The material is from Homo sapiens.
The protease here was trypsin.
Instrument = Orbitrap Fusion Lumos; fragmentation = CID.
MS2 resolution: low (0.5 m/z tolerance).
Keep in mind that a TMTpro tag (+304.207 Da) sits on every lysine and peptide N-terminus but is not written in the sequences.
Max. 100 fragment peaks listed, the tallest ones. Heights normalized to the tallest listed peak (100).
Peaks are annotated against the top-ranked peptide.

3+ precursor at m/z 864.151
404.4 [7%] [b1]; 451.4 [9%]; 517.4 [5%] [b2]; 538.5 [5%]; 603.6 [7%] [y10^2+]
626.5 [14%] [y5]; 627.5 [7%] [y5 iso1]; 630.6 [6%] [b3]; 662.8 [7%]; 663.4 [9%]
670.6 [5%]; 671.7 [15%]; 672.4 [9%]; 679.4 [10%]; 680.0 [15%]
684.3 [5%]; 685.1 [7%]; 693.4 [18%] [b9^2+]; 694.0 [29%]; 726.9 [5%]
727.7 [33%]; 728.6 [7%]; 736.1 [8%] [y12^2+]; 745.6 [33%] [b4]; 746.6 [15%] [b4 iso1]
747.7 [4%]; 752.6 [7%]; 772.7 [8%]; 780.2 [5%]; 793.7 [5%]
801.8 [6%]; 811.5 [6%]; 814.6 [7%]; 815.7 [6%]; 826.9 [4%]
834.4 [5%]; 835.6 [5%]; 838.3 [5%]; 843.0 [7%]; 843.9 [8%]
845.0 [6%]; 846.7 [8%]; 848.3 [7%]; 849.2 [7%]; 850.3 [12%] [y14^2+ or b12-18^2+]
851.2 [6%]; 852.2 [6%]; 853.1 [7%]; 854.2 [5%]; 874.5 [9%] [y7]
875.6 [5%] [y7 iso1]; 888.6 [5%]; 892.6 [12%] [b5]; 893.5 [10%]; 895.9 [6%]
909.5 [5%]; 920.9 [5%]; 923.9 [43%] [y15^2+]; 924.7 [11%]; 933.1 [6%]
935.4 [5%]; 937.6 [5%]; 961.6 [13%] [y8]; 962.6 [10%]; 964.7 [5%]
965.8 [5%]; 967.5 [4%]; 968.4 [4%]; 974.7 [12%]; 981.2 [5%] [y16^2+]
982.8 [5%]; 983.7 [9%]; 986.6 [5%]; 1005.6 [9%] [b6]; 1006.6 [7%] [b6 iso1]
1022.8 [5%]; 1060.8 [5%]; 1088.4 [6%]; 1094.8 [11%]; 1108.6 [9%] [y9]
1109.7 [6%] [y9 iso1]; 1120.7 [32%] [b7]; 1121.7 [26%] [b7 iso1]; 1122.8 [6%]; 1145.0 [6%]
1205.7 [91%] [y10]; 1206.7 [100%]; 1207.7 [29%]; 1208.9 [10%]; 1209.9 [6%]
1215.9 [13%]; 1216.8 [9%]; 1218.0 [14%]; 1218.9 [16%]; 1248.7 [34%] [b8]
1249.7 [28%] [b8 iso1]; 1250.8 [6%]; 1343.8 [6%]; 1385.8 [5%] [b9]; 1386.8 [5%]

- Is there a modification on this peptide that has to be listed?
  No, there is none to report.

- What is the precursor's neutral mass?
  2589.431 Da, calculated as (m/z − 1.00728) × 3.

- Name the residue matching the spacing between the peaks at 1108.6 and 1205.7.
  That is a gap of 97.1, so it matches proline (P) (residue mass 97.1).

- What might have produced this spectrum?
  VLLDFLDQHPFSFTPLIQR
Probability: 0.99
Also possible: none